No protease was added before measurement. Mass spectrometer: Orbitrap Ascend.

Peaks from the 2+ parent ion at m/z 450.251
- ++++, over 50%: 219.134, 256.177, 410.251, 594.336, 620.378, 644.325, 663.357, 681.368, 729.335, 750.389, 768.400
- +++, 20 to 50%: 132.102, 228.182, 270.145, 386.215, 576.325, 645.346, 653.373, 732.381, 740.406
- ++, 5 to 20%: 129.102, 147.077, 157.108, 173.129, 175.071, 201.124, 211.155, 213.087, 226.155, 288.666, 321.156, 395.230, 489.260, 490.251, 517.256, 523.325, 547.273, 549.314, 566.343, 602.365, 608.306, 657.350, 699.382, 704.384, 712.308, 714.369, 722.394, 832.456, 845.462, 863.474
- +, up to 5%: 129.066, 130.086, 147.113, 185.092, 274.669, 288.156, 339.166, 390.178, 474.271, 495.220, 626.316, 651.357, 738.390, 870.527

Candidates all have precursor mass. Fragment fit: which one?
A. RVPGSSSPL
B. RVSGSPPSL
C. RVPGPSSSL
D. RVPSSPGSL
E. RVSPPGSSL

Option C, RVPGPSSSL.

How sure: secure, 99%
Explained peaks:
768.40 b8
594.34 b6
681.37 b7
256.18 b2
410.25 b4
644.33 y7
663.36 b7-H2O
219.13 y2
750.39 b8-H2O
228.18 a2
653.37 a7
740.41 a8
132.10 y1
576.33 b6-H2O
566.34 a6
490.25 y5
201.12 y2-H2O
175.07 SS internal
288.67 b6-H2O 2+
547.27 y6
147.08 SS-CO internal
626.32 y7-H2O
185.09 PS internal
288.16 y3-H2O
339.17 PGPS internal